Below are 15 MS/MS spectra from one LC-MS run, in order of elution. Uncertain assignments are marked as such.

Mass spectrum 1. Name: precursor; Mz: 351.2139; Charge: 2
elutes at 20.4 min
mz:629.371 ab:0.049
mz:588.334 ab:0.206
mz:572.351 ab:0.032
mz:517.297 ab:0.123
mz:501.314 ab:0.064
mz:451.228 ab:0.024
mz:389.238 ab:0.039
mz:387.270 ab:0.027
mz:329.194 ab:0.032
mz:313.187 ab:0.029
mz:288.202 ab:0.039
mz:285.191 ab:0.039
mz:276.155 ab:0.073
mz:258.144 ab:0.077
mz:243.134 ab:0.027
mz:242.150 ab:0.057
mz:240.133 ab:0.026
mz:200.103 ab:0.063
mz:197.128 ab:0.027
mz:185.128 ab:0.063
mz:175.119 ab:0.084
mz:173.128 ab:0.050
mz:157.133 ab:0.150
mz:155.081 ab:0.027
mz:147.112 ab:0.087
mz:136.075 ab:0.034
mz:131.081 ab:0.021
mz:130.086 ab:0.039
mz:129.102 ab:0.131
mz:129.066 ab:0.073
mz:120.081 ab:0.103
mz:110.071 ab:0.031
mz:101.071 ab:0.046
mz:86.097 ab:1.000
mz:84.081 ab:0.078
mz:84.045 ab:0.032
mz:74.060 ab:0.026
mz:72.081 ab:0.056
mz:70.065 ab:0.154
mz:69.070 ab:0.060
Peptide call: IAGALEK, 95%
Share of listed intensity explained: 72% | From protein: VPS24 (MEDL_47859, A0A8S3TP05) | Order taken from the database: none
Fragment annotation:
| m/z | ion |
|---|---|
| 84.05 | imm. E-H2O |
| 84.08 | imm. K-NH3 |
| 86.10 | imm. L/I |
| 101.07 | internal AG-CO |
| 129.07 | internal AG |
| 129.10 | y(1)-H2O+ |
| 130.09 | y(1)-NH3+ |
| 147.11 | y(1)+ |
| 157.13 | a(2)+ |
| 185.13 | b(2)+ |
| 200.10 | internal AGA |
| 242.15 | b(3)+ |
| 243.13 | internal LE |
| 258.14 | y(2)-H2O+ |
| 276.16 | y(2)+ |
| 285.19 | a(4)+ |
| 313.19 | b(4)+ |
| 389.24 | y(3)+ |
| 517.30 | y(5)+ |
| 588.33 | y(6)+ |

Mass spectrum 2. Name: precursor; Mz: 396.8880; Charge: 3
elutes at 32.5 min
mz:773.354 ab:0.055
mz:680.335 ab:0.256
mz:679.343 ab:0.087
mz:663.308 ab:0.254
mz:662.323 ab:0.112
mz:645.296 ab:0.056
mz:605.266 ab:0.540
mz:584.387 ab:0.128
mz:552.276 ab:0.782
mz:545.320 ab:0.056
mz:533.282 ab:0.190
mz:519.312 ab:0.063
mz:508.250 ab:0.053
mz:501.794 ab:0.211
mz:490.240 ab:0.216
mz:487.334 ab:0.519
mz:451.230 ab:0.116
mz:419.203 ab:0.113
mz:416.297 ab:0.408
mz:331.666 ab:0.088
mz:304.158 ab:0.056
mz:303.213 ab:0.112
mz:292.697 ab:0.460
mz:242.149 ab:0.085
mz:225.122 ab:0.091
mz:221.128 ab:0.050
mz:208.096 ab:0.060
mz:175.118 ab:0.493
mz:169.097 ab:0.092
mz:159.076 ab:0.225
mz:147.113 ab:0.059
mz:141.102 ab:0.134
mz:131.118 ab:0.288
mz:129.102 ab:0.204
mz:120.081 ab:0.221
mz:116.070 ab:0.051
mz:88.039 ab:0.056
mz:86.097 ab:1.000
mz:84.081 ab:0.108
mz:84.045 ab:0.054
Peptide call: unassigned

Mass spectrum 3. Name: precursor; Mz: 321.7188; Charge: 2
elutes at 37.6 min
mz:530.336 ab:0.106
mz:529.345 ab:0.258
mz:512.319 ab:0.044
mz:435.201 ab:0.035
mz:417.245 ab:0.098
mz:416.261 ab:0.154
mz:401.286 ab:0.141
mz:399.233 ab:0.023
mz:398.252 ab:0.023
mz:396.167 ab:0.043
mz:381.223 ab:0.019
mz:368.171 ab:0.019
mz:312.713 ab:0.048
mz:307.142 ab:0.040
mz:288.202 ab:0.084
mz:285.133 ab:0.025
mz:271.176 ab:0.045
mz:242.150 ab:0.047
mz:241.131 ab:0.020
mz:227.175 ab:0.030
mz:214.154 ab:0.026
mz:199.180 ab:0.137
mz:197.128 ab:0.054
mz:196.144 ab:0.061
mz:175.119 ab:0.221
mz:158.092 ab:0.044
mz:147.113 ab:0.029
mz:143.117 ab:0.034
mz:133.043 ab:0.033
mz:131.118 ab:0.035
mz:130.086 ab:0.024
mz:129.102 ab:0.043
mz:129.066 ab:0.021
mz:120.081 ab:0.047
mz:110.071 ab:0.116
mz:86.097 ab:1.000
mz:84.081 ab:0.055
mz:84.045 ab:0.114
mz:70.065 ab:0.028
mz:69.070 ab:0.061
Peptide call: no reliable match

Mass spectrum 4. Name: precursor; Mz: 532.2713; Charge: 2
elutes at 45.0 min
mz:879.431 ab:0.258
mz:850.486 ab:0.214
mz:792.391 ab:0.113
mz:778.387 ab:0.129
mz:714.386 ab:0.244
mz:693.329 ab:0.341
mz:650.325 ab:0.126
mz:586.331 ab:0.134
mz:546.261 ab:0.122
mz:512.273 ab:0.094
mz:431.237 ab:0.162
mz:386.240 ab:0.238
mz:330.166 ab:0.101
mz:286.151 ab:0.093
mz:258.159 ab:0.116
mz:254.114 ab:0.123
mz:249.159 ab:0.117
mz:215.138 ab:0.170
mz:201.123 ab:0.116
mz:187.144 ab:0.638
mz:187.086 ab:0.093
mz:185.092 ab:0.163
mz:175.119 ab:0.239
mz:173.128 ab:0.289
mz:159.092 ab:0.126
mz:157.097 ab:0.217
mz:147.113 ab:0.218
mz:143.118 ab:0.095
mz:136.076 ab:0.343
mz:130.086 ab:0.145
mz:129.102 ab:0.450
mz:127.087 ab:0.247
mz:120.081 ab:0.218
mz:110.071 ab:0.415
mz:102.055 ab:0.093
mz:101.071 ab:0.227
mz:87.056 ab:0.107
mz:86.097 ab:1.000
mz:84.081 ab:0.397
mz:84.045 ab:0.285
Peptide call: unidentified

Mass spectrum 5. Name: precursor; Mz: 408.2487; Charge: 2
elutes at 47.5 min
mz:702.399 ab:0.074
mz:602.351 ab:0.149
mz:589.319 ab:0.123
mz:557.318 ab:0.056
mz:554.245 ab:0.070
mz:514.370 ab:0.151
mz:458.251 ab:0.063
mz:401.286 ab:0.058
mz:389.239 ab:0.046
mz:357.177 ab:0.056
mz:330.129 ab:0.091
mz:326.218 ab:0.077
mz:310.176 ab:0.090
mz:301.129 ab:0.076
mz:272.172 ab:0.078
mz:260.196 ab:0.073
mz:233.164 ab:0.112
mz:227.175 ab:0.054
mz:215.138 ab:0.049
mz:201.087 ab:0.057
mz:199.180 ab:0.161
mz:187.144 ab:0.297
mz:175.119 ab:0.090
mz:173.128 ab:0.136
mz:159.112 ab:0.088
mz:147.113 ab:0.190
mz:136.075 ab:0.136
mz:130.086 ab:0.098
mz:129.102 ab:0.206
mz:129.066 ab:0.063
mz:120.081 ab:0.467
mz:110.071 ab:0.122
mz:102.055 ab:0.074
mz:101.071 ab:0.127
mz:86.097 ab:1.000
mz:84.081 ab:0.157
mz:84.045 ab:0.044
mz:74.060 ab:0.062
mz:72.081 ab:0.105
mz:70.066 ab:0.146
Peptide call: ILAEEIK, 85%; alternatively LLAEEIK, 5%
The I/L forms fit the peaks equally well.
Share of listed intensity explained: 44% | Order taken from the database: A3-E4
Fragment annotation, assuming the first:
| m/z | ion |
|---|---|
| 84.05 | imm. E-H2O |
| 84.08 | imm. K-NH3 |
| 86.10 | imm. L/I |
| 102.06 | imm. E |
| 129.10 | y(1)-H2O+ |
| 130.09 | y(1)-NH3+ |
| 147.11 | y(1)+ |
| 199.18 | a(2)+ |
| 227.18 | b(2)+ |
| 260.20 | y(2)+ |
| 330.13 | internal AEE |
| 389.24 | y(3)+ |
| 589.32 | y(5)+ |
| 702.40 | y(6)+ |

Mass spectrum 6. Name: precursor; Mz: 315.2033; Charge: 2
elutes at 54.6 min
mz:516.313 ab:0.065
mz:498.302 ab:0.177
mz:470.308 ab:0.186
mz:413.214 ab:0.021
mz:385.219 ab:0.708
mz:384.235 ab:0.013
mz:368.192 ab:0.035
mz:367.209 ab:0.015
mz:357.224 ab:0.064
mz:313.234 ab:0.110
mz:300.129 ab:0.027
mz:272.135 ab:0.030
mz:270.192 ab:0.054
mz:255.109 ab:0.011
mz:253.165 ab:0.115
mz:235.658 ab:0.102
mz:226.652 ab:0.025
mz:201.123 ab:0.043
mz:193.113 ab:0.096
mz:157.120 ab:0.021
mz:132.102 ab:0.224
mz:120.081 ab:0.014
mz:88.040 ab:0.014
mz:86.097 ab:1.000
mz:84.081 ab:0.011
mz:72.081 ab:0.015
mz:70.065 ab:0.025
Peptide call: unknown

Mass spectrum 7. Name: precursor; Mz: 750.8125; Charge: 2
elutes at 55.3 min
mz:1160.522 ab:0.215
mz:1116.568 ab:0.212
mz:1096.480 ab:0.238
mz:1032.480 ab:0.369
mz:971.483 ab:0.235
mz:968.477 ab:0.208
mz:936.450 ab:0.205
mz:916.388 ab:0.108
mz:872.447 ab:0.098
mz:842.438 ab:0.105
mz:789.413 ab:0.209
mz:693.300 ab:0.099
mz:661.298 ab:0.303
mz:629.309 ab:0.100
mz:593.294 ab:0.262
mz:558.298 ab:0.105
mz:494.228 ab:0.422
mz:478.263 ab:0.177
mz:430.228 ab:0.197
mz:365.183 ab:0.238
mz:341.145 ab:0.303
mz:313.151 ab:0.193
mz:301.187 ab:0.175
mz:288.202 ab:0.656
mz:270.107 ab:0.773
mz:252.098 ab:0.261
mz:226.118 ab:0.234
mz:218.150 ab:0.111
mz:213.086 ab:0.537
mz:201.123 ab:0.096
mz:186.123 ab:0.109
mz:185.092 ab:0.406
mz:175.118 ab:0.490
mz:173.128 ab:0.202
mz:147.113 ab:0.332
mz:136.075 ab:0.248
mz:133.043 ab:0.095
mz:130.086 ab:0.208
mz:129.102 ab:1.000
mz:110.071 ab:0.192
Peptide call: no peptide assigned

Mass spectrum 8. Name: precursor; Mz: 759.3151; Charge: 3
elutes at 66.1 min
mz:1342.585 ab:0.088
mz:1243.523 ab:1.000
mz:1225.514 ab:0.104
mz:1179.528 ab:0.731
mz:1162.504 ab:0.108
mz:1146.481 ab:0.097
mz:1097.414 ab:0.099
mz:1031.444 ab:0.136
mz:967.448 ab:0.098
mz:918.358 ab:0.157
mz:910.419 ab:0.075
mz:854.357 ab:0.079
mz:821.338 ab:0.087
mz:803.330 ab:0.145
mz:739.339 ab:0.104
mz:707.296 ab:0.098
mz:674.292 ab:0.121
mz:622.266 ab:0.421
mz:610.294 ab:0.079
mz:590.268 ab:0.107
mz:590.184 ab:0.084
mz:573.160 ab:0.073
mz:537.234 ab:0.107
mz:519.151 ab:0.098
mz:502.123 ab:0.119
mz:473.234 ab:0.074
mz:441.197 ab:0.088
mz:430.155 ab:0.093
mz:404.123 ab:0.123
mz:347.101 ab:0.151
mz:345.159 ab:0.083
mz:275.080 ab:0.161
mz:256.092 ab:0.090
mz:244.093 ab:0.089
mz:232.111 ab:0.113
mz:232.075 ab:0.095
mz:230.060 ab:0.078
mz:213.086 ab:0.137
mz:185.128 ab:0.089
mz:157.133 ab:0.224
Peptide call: no reliable match

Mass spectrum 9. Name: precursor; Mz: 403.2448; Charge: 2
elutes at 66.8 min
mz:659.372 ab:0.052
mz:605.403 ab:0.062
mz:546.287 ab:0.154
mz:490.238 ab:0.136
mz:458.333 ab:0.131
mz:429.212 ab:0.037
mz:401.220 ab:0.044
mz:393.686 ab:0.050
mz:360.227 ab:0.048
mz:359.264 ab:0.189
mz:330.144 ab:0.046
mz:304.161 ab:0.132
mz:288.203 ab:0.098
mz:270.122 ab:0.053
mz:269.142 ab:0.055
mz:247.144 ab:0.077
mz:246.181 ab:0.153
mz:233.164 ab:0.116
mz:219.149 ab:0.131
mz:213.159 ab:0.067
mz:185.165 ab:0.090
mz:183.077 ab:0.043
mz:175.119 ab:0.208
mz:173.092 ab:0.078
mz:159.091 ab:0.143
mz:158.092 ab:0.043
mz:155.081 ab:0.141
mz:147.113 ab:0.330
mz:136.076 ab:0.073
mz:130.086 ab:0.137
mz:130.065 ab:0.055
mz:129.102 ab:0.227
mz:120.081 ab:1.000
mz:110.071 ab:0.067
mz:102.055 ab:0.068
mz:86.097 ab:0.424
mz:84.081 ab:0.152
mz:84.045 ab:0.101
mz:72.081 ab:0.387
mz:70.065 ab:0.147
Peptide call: EAFVLVK, 90%
Share of listed intensity explained: 70% | Order taken from the database: E1-A2
Fragment annotation:
| m/z | ion |
|---|---|
| 72.08 | imm. V |
| 84.05 | imm. E-H2O |
| 84.08 | imm. K-NH3 |
| 86.10 | imm. L/I |
| 102.06 | a(1)+ |
| 120.08 | imm. F |
| 129.10 | y(1)-H2O+ |
| 130.09 | y(1)-NH3+ |
| 147.11 | y(1)+ |
| 173.09 | a(2)+ |
| 183.08 | b(2)-H2O+ |
| 185.17 | internal VL-CO |
| 213.16 | internal VL |
| 219.15 | internal FV-CO |
| 246.18 | y(2)+ |
| 247.14 | internal FV |
| 330.14 | b(3)-H2O+ |
| 359.26 | y(3)+ |
| 360.23 | internal FVL |
| 429.21 | b(4)-H2O+ |
| 458.33 | y(4)+ |
| 605.40 | y(5)+ |
| 659.37 | b(6)+ |

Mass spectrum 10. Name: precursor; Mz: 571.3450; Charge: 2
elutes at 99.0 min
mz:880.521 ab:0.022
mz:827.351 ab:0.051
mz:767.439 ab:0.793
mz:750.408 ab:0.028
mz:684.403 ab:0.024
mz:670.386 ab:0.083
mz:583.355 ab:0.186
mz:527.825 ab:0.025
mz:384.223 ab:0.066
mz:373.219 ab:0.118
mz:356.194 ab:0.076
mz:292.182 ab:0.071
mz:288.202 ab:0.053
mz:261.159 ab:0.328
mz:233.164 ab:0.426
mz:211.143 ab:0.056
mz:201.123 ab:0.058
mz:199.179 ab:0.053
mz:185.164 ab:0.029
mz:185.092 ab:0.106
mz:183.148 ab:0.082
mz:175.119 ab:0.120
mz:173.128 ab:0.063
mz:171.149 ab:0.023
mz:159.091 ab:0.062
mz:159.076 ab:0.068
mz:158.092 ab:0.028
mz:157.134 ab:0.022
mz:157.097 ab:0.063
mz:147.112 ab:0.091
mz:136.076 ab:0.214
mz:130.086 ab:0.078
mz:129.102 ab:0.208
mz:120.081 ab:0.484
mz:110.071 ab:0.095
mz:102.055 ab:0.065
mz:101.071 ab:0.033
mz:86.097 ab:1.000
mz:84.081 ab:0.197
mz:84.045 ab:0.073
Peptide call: no peptide assigned

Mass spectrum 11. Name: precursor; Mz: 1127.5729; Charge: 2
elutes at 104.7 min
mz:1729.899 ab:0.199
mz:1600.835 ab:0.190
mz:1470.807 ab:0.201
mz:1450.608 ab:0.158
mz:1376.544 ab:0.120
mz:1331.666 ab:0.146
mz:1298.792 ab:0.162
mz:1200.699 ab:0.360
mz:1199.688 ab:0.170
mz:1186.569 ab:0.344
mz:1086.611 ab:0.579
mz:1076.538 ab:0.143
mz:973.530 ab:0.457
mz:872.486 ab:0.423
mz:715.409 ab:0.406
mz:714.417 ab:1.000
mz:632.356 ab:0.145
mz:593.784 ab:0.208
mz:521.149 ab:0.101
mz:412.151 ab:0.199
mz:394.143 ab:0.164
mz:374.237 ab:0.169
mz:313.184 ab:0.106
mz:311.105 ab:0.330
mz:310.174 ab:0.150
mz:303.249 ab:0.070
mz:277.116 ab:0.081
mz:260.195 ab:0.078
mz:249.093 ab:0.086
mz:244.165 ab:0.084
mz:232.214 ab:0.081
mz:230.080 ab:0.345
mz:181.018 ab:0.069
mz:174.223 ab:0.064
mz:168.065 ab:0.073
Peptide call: unidentified
A peptide near this m/z would explain some peaks: YM[Oxidation]TLEEGDVILTGTPSGVGGLK (2+), giving y(2)+ 260.20, b(2)+ 311.11, y(4)+ 374.24, b(3)+ 412.15, y(8)+ 714.42, y(10)+ 872.49, y(11)+ 973.53, y(12)+ 1086.61, y(16)+ 1470.81

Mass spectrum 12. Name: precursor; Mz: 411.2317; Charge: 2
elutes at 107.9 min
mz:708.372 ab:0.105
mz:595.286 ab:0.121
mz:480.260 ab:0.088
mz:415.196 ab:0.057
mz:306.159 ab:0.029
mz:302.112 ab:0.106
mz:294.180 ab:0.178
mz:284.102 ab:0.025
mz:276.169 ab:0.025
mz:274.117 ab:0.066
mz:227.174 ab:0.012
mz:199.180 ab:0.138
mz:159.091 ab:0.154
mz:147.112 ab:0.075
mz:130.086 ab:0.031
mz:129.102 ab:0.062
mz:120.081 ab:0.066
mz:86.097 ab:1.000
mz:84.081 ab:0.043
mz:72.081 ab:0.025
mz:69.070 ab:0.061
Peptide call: not identified

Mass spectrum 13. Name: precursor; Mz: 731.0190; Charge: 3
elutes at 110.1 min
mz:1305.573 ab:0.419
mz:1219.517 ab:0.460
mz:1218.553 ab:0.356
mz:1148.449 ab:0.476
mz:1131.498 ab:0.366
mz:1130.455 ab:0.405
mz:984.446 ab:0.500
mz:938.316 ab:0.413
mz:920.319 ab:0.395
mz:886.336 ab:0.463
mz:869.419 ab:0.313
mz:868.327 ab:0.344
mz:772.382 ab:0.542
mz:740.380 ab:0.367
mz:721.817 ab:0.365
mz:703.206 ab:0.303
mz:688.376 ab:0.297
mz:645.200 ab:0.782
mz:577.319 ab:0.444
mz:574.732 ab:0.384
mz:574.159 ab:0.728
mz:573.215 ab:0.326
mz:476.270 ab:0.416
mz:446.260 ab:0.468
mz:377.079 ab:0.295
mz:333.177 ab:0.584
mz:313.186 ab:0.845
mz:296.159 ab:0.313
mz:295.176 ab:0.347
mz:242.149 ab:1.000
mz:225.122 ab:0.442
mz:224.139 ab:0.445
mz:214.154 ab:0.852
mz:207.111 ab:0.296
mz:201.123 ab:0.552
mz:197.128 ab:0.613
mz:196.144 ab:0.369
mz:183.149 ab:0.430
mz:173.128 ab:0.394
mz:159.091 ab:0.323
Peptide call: no peptide assigned

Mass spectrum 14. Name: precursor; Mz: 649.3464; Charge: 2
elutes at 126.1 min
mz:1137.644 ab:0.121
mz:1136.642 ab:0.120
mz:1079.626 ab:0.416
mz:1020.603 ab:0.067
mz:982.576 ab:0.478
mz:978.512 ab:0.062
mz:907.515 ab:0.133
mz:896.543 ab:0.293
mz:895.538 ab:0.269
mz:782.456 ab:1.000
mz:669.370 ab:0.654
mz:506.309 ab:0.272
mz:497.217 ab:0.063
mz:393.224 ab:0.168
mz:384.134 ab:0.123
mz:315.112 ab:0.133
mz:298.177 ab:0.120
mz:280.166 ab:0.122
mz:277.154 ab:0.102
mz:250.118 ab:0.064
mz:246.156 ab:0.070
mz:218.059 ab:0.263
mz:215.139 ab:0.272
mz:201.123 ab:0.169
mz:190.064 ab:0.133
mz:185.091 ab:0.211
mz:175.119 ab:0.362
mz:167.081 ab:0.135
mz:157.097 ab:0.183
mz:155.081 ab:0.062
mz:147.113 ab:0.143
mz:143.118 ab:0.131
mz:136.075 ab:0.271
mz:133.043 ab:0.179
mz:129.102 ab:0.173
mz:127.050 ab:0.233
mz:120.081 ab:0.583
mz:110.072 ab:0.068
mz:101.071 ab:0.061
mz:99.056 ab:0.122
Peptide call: no reliable match

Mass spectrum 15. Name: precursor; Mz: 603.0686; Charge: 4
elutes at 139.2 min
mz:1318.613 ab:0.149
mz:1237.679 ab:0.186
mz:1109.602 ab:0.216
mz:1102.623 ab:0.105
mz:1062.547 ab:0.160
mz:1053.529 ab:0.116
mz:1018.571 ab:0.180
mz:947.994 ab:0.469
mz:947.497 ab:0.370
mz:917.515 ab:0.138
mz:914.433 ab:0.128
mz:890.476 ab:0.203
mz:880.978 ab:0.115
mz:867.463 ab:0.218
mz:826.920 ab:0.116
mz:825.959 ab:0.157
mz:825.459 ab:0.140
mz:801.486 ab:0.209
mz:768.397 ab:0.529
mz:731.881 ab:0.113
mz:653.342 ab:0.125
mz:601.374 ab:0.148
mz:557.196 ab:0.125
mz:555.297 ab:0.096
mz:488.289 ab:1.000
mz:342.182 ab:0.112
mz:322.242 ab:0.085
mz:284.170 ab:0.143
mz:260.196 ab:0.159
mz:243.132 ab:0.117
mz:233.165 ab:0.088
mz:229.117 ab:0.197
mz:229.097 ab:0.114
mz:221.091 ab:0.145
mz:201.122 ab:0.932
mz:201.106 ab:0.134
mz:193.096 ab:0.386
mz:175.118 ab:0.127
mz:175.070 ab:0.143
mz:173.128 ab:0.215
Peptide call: SSIDIDELEAVKEIVEQNIHK, 90%
Share of listed intensity explained: 30% | From protein: SNX13 (MEDL_37, A0A8S3PLQ8) | Order taken from the database: I3-I5, D6-E7, L8-V11, E13-I14, E16-I19, H20-K21
Fragment annotation:
| m/z | ion |
|---|---|
| 175.07 | b(2)+ |
| 284.17 | y(2)+ |
| 555.30 | y(9)++ |
| 768.40 | y(6)+ |
| 825.46 | y(14)++ |
| 825.96 | y(14)++ iso1 |
| 867.46 | y(7)+ |
| 880.98 | y(15)-H2O++ |
| 947.50 | y(16)++ |
| 947.99 | y(16)++ iso1 |
| 1237.68 | y(10)+ |

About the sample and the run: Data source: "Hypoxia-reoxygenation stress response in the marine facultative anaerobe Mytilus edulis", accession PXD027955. organism=Mytilus edulis. Sample details: material: digestive gland mitochondria; extract: phosphoprotein enrichment; treatment: hypoxia-reoxygenation (10 min anoxia, 15 min reoxygenation). The digest was prepared with trypsin. MS/MS acquired on Q Exactive.